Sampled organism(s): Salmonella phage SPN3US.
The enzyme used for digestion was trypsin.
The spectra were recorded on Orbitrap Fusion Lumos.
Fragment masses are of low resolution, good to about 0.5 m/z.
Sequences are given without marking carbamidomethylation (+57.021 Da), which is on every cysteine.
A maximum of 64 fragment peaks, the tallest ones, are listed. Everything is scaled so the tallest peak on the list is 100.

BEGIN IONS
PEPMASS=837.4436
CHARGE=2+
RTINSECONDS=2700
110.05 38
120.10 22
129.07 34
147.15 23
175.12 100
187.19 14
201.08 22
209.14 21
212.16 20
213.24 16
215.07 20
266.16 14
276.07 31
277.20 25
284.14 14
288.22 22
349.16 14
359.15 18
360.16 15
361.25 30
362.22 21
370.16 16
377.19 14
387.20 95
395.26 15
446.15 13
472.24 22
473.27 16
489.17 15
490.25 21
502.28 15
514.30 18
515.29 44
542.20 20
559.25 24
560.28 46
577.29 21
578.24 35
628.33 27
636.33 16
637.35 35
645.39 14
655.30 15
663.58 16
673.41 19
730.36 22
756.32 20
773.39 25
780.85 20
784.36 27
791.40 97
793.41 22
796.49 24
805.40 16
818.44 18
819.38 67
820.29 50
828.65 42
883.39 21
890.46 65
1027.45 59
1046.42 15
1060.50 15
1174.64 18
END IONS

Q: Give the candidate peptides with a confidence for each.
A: LTGNNFHVYLKPDR (prob. 0.99)

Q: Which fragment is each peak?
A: 175.12 y1, 791.40 y6, 387.20 y3, 890.46 y7, 1027.45 y8, 515.29 y4, 828.65 prec-18^2+, 110.05 imm. H, 628.33 y5, 784.36 b7, 773.39 y6-18, 120.10 imm. F, 472.24 a5, 730.36 y12^2+, 883.39 b8, 756.32 a7, 215.07 b2, 780.85 y13^2+, 1174.64 y9, 514.30 y8^2+, 370.16 y3-17, 1046.42 b9, 187.19 a2

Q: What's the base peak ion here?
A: Ion: y1. m/z: 175.12. Corresponds to the last residue (R), charge 1+.

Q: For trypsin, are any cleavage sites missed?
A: Count: 0.